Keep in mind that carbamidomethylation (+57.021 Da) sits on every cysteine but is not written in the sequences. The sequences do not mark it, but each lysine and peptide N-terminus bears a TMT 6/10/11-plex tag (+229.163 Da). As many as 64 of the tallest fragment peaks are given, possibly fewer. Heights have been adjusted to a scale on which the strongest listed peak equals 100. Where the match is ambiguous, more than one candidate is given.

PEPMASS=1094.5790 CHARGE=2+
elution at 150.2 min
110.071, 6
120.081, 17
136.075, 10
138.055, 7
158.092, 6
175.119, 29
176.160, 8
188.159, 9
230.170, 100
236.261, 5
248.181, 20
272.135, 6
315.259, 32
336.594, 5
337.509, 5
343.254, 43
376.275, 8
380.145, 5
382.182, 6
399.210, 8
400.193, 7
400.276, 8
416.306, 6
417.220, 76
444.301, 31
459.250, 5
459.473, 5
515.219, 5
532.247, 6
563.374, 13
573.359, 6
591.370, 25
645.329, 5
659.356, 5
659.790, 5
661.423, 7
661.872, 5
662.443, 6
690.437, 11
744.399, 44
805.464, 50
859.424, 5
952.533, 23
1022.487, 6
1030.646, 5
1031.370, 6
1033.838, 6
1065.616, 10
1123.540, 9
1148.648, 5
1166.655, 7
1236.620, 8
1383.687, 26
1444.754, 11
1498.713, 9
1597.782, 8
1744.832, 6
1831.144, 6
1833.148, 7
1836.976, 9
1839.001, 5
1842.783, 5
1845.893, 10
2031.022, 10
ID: LTFVDFLTYDVLDQNR (very high, 99%)
Formula: C98[13C]4H155N22[15N]O30
Monoisotopic mass: 2187.1415 Da
Cleavages seen: 14 of 15
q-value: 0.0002
Source protein: Glutathione S-transferase Mu 5 (Gstm5, P48774)
Residues: 156-171
Taxon: Mus musculus
Observed mass: 2187.143 Da
Ions assigned: 175.119 (y1), 417.220 (y3), 532.247 (y4), 645.329 (y5), 744.399 (y6), 859.424 (y7), 1022.487 (y8), 1123.540 (y9), 1236.620 (y10), 1383.687 (y11), 1498.713 (y12), 1597.782 (y13), 1845.893 (y15), 343.254 (b1), 444.301 (b2), 591.370 (b3), 690.437 (b4), 805.464 (b5), 952.533 (b6), 1065.616 (b7), 1166.655 (b8), 1444.754 (b10), 158.092 (y1-NH3), 272.135 (y2-NH3), 399.210 (y3-H2O), 400.193 (y3-NH3), 515.219 (y4-NH3), 573.359 (b3-H2O), 1148.648 (b8-H2O), 315.259 (a1), 416.306 (a2), 563.374 (a3), 662.443 (a4), 380.145 (int. TYD), 120.081 (imm(F)), 136.075 (imm(Y)), 230.170 (tag ion)

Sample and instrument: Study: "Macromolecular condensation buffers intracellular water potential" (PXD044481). The biological source of the sample is Mus musculus. Sample conditions: material: primary lung fibroblasts; tmt channels: control, hypoosmotic, hyperosmotic, low temperature, high temperature (duplicates) mixed in one run. Proteins were cut into peptides with trypsin. Spectra from Q Exactive, fragmentation method HCD.